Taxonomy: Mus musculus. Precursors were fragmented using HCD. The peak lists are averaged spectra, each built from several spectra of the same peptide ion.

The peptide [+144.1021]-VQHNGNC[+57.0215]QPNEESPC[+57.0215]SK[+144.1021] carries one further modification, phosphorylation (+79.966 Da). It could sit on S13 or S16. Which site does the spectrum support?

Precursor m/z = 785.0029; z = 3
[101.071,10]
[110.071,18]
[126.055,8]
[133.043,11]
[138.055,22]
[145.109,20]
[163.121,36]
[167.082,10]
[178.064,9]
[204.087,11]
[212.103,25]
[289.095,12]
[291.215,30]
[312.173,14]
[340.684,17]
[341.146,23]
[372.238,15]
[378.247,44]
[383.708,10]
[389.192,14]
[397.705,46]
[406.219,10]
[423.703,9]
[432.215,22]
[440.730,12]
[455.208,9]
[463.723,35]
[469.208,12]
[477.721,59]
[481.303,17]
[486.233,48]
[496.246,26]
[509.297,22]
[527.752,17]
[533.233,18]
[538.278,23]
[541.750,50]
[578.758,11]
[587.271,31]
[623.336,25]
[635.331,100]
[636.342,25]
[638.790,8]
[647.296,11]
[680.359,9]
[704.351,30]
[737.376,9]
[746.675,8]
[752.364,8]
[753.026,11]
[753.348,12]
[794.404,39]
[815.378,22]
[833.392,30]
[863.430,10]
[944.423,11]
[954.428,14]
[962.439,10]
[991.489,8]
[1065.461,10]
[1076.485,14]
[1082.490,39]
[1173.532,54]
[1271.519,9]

With the modification on S13 there is a fit to y2+ at 378.247, y3+ at 538.278 and y4+ at 635.331; with it on S16 there is not. Assigned site S13: [+144.1021]-VQHNGNC[+57.0215]QPNEES[+79.9663]PC[+57.0215]SK[+144.1021].

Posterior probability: 0.99
Annotated peaks: 635.331 y4+; 477.721 b7++; 1173.532 y9-H3PO4+; 541.750 b8++; 397.705 b6++; 378.247 y2+; 1082.490 b8+; 794.404 b6+; 587.271 y9-H3PO4++; 291.215 y1+; 704.351 y5-H3PO4+; 833.392 y6-H3PO4+; 212.103 int(PN); 636.342 y4+ isotope; 623.336 b4+; 538.278 y3+; 341.146 int(PNE); 509.297 b3+; 145.109 whole tag; 110.071 imm. H; 533.233 b8-NH3++; 481.303 a3+; 340.684 b5++; 372.238 b2+; 1076.485 y8-H3PO4+; 954.428 b7+; 389.192 b6-NH3++; 312.173 b4++; 289.095 int(C[+57.0215]Q); 469.208 b7-NH3++; 133.043 imm. C(cam); 647.296 b10++; 1065.461 b8-NH3+; 962.439 y7-H3PO4+; 101.071 imm. Q; 680.359 b5+; 1271.519 y9+; 638.790 b10-NH3++